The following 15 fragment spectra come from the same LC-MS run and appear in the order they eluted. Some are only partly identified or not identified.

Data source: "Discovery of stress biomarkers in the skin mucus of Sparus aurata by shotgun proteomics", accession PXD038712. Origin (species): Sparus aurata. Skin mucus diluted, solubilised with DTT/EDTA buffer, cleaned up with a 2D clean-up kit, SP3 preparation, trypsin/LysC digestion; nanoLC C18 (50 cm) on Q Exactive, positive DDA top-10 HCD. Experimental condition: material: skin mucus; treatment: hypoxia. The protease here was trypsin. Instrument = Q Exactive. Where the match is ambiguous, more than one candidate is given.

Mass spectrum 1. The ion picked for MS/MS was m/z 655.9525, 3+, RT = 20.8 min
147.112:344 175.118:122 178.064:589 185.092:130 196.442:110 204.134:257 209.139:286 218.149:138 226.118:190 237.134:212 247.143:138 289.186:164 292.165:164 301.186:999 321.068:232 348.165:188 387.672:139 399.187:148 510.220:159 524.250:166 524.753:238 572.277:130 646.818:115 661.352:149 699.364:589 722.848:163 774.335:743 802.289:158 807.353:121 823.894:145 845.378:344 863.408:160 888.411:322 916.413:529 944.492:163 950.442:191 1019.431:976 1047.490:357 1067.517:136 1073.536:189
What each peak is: 147.112 (y1), 204.134 (y2), 301.186 (y3), 699.364 (y7), 321.068 (b2), 399.187 (int(PATE))
Possible peptides:
#1 C(+57.02)C(+57.02)TTDLC(+57.02)NNKPATEPGK	90%
Chemical formula: C77H128N24O30S3 | Calculated monoisotopic mass: 1964.8390 Da | Bonds covered: 5 of 16
Further peaks fit a co-eluting peptide: RAEAGSSDAAPSSDGSLDAAK, charge 3, m/z 654.97; its peaks: 218.149 (y2), 289.186 (y3), 572.277 (b6), 661.352 (y7), 774.335 (b8), 845.378 (b9), 863.408 (y9), 916.413 (b10), 950.442 (y10), 1047.490 (y11)

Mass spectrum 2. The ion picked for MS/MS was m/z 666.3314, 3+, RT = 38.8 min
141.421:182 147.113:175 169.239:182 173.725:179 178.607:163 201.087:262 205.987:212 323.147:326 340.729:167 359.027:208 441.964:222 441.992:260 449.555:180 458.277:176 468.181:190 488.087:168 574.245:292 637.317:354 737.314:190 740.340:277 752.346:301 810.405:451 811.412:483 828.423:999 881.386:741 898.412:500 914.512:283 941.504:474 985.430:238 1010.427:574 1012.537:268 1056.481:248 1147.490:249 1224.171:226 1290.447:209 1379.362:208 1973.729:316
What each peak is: 147.113 (y1), 740.340 (y8), 898.412 (y10), 1056.481 (y12), 828.423 (b8), 941.504 (b9), 1012.537 (b10), 881.386 (y10-17), 810.405 (b8-18)
Possible peptides:
#1 RLLDGEGSLASGTGSSTSSSK	90%
Chemical formula: C79H137N25O35 | Calculated monoisotopic mass: 1995.9709 Da | Bonds covered: 6 of 20
Further peaks fit a co-eluting peptide: ANHEEDLMSMR, charge 2, m/z 666.79; its peaks: 323.147 (b3), 637.317 (y5), 752.346 (y6), 1010.427 (y8), 1147.490 (y9)

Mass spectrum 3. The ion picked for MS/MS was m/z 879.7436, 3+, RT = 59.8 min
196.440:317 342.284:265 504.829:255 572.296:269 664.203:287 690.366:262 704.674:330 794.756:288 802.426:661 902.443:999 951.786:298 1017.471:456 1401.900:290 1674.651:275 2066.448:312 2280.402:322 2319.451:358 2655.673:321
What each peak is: 690.366 (y6), 902.443 (y8), 1017.471 (y9), 802.426 (b8), 572.296 (y5-17)
Possible peptides:
#1 KPSSSTTLPASMDTSEDPDTEEALK	60%

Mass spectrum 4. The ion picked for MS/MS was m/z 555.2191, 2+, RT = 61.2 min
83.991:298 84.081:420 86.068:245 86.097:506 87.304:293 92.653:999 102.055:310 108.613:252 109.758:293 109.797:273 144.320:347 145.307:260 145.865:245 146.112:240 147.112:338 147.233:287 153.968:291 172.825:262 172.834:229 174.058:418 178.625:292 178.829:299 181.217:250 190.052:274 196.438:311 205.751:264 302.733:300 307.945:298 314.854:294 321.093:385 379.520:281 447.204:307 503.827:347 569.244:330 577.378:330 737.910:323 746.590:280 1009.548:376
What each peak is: 147.112 (y1), 174.058 (b1), 321.093 (b2), 84.081 (immonium K-17)
Possible peptides:
#1 (+42.01)-MM(+15.99)MSSYSSK	65%
#2 (+42.01)-M(+15.99)MMSSYSSK	25%
The doubt is over which residue is modified.

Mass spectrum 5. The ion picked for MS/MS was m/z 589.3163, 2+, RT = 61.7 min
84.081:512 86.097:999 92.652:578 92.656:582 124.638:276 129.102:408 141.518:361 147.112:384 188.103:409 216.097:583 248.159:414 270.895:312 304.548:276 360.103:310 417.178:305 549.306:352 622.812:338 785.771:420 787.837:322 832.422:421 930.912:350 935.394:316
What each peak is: 147.112 (y1), 248.159 (y2), 549.306 (y5), 216.097 (b2), 129.102 (y1-18), 832.422 (y8-17), 188.103 (a2), 84.081 (immonium K-17), 86.097 (immonium L/I)
Possible peptides:
#1 NTLQTAMGLTK	90%
Chemical formula: C49H88N14O17S | Calculated monoisotopic mass: 1176.6173 Da | Bonds covered: 4 of 10

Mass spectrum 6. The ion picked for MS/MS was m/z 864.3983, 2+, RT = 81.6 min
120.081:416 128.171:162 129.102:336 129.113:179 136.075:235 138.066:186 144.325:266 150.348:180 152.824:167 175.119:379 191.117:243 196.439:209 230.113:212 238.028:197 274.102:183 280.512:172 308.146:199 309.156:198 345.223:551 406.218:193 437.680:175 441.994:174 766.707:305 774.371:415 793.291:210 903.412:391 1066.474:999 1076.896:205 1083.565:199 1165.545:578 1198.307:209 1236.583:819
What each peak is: 175.119 (y1), 345.223 (y3), 774.371 (y7), 903.412 (y8), 1066.474 (y9), 1165.545 (y10), 1236.583 (y11), 191.117 (a2), 230.113 (int(SAA)), 274.102 (int(DSA)), 120.081 (immonium F), 129.113 (immonium R), 136.075 (immonium Y)
Possible peptides:
#1 AFDSAAVYENEADLGR	90%
Chemical formula: C74H110N20O28 | Calculated monoisotopic mass: 1726.7798 Da | Bonds covered: 7 of 15

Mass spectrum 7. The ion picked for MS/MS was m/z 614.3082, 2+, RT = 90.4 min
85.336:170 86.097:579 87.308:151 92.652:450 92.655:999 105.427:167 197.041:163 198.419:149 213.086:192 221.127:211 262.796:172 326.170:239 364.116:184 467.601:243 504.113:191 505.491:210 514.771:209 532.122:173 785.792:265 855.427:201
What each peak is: 213.086 (b2), 326.170 (b3), 86.097 (immonium L/I)
Possible peptides:
#1 DPLYMGLYQK	60%

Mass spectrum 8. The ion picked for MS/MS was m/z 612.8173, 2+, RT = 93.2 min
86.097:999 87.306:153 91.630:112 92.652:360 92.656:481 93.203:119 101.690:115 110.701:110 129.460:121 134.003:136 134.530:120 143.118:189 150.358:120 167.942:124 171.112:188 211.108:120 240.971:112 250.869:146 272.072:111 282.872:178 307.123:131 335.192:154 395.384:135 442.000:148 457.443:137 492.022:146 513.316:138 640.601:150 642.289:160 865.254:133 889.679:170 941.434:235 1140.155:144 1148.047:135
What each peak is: 335.192 (y3), 642.289 (y5), 941.434 (y8), 171.112 (b2), 143.118 (a2), 86.097 (immonium L/I)
Possible peptides:
#1 IGIGELC(+57.02)FTSK	90%
Chemical formula: C54H89N13O17S | Calculated monoisotopic mass: 1223.6220 Da | Bonds covered: 4 of 10

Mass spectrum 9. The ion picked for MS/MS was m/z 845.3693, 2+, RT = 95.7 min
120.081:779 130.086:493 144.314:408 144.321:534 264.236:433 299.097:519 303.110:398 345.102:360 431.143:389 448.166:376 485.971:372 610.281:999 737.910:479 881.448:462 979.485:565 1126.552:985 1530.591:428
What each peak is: 610.281 (y5), 979.485 (y8), 1126.552 (y9), 130.086 (y1-17), 120.081 (immonium F)
Possible peptides:
#1 GC(+57.02)QSMFQQINDSFK	60%

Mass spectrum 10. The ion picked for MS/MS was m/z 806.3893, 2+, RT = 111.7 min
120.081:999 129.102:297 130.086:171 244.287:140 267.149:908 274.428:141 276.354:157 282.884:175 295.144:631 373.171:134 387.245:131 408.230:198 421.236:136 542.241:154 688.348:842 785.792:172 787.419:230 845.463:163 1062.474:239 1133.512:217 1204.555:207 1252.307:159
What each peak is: 688.348 (y6), 787.419 (y7), 1062.474 (y9), 1133.512 (y10), 1204.555 (y11), 295.144 (b2), 408.230 (b3), 129.102 (y1-18), 130.086 (y1-17), 373.171 (y3-18), 267.149 (a2), 542.241 (int(PSLED)), 120.081 (immonium F)
Possible peptides:
#1 FFLAAC(+57.02)DVPSLEDK	90%
Chemical formula: C73H110N16O23S | Calculated monoisotopic mass: 1610.7650 Da | Bonds covered: 6 of 13

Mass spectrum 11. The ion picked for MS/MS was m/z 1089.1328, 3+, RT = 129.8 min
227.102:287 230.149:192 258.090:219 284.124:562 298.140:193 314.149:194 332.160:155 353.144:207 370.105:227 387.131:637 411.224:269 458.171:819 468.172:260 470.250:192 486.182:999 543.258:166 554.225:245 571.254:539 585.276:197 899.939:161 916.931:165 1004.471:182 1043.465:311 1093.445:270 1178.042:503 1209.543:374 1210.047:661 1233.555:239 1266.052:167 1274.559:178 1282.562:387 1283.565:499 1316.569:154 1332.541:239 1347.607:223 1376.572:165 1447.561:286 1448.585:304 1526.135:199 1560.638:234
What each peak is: 470.250 (y3), 585.276 (y4), 1043.465 (y8), 1332.541 (y10), 1447.561 (y11), 1560.638 (y12), 1282.562 (y21^2)
Possible peptides:
#1 SEPDASDPFSFEGPEIIDC(+57.02)EGC(+57.02)QIDWHK	90%
Chemical formula: C141H201N35O51S2 | Calculated monoisotopic mass: 3264.3652 Da | Bonds covered: 7 of 27

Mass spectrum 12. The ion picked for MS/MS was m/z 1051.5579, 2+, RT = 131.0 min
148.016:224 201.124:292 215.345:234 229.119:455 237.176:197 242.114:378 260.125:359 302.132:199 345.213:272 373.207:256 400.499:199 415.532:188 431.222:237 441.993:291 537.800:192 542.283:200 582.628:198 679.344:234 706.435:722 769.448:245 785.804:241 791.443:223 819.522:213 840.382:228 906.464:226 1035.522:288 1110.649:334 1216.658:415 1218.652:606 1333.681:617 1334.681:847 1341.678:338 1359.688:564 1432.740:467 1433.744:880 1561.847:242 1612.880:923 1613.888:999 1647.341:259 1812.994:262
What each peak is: 791.443 (y6), 906.464 (y7), 1218.652 (y10), 1333.681 (y11), 1432.740 (y12), 229.119 (b2), 542.283 (b5), 769.448 (b7), 201.124 (a2), 1334.681 (y11 13C)
Possible peptides:
#1 VELEAKVDALQDEINFLR	90%
Chemical formula: C93H152N24O31 | Calculated monoisotopic mass: 2101.1055 Da | Bonds covered: 7 of 17

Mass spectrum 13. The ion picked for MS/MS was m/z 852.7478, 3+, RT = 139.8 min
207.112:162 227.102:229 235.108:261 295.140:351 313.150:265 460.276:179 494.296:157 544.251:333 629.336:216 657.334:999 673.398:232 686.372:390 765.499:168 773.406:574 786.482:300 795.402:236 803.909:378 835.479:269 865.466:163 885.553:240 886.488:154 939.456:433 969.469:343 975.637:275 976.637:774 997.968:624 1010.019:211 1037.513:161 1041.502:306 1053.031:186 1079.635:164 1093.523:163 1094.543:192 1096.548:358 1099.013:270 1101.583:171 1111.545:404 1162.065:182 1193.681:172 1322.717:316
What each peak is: 460.276 (y4), 686.372 (y6), 773.406 (y7), 886.488 (y8), 1101.583 (y10), 865.466 (y15^2), 235.108 (b2), 207.112 (a2)
Possible peptides:
#1 FSMSSATDMRDLLTNISPELEAK	90%
Chemical formula: C108H178N28O39S2 | Calculated monoisotopic mass: 2555.2247 Da | Bonds covered: 7 of 22
Further peaks fit a co-eluting peptide: HYTAAIPTNVVGPYDNFNIENGHVLSALINR, charge 4, m/z 853.19; its peaks: 544.251 (b5), 657.334 (b6), 673.398 (y6), 786.482 (y7), 885.553 (y8), 1079.635 (y10), 1193.681 (y11), 1322.717 (y12)

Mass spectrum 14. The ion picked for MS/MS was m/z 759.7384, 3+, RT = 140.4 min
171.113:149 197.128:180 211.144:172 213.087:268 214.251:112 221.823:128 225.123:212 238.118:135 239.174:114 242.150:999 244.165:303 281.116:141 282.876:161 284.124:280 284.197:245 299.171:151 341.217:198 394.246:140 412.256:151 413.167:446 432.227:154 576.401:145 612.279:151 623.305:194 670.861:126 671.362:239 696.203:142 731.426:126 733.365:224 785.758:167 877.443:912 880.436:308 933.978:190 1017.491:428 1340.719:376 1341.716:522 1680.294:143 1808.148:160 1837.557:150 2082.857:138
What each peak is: 733.365 (y7), 880.436 (y8), 1017.491 (y9), 1340.719 (y12), 670.861 (y12^2), 242.150 (b2), 341.217 (b3), 412.256 (b4), 225.123 (b2-17), 394.246 (b4-18), 284.124 (int(PDA)), 284.197 (int(VAL)), 299.171 (int(QVA)), 413.167 (int(PDAE)), 623.305 (int(PDAEPL)), 1341.716 (y12 13C)
Possible peptides:
#1 LQVALPDAEPLIHFALNC(+57.02)GAK	90%
Chemical formula: C103H165N27O29S | Calculated monoisotopic mass: 2276.1987 Da | Bonds covered: 7 of 20

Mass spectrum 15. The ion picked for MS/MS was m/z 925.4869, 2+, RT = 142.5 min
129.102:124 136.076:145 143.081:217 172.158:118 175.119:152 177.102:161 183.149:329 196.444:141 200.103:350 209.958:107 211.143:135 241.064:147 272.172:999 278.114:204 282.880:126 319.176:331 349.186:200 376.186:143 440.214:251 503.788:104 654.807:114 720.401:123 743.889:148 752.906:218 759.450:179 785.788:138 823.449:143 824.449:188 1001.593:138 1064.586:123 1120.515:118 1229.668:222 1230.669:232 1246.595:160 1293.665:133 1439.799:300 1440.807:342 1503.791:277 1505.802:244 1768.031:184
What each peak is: 175.119 (y1), 823.449 (y6), 1064.586 (y8), 1293.665 (y10), 1503.791 (y12), 143.081 (b2), 200.103 (b3), 759.450 (y6-64), 1229.668 (y10-64), 1439.799 (y12-64), 743.889 (y12-17^2), 1230.669 (y10-64 13C), 1440.807 (y12-64 13C)
Possible peptides:
#1 AAGFPLNDQLFQM(+15.99)IIR	90%
Chemical formula: C84H132N22O23S | Calculated monoisotopic mass: 1848.9556 Da | Bonds covered: 7 of 15